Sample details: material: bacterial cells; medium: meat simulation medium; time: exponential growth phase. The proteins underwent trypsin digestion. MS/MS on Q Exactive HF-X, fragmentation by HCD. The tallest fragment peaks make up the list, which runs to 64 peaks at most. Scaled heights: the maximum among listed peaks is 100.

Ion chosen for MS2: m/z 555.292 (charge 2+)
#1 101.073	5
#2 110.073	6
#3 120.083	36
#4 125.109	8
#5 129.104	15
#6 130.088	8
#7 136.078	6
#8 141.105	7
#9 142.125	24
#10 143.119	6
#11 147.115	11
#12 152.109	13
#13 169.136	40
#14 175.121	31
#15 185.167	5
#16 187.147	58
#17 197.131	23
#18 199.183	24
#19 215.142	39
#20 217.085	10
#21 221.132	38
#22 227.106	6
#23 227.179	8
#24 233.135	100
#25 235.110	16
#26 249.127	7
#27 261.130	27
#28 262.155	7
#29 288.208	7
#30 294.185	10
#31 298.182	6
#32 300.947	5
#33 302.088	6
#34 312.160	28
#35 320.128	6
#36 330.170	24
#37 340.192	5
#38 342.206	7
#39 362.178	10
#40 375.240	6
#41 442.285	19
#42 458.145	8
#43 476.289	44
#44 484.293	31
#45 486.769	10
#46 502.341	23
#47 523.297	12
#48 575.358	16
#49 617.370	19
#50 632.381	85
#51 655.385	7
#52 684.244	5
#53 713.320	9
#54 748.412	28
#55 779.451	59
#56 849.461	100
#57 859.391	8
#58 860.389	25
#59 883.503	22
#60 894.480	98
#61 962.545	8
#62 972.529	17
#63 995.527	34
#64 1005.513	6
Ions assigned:
175.121	y1 +R
288.208	y2 +I
502.341	y4 +TI
617.370	y5 +D
748.412	y6 +M
849.461	y7 +T
962.545	y8 +I
261.130	b2 +M[Oxidation]I
362.178	b3 +T
197.131	b2-CH4SO
298.182	b3-CH4SO
233.135	a2
523.297	p-CH4SO²⁺
Top candidate: M[Oxidation]ITMDTIIR
Confidence: 0.90
PTMs: oxidation on M1
Formula: C46H84N12O15S2
Monoisotopic mass: 1108.5621 Da
Protein match: Peptide deformylase (def, A0AAW8RAZ5)
Protein positions: 1-9
Taxon: Carnobacterium divergens
Neutral mass: 1108.569 Da
Probably mixed in: LTDFGVTLSR, charge 2, m/z 554.81; its peaks: b2 215.142, y2 262.155, b3 330.170, y3 375.240, y4 476.289, y5 575.358, y6 632.381, y7 779.451, y8 894.480, y9 995.527